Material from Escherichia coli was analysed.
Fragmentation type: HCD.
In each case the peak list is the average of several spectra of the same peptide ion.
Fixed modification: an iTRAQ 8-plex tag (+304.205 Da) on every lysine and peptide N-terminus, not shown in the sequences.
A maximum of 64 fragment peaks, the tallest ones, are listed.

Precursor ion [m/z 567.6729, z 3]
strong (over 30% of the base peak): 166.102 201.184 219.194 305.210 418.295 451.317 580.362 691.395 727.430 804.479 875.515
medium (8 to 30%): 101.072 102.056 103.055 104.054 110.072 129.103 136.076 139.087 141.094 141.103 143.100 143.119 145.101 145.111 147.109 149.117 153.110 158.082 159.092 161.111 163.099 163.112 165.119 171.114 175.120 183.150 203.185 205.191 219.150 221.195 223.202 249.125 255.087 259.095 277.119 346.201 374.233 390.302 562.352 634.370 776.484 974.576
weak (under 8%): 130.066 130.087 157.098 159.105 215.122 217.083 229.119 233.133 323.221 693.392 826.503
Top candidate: ITDGLAVFEK (prob. 99%)
Formula: C64[13C]14H129N17[15N]2O22
Theoretical neutral mass: 1699.9970 Da
Explained intensity: 44%
Backbone bonds with an ion: 8 of 9
Organism: Escherichia coli
Residues the ladder does not order: T2-D3
Annotation: 451.317 = y1; 580.362 = y2; 727.430 = y3; 826.503 = y4; 418.295 = b1; 634.370 = b3; 691.395 = b4; 804.479 = b5; 875.515 = b6; 974.576 = b7; 562.352 = y2-H2O; 390.302 = a1; 776.484 = a5; 102.056 = imm. E; 305.210 = cleaved tag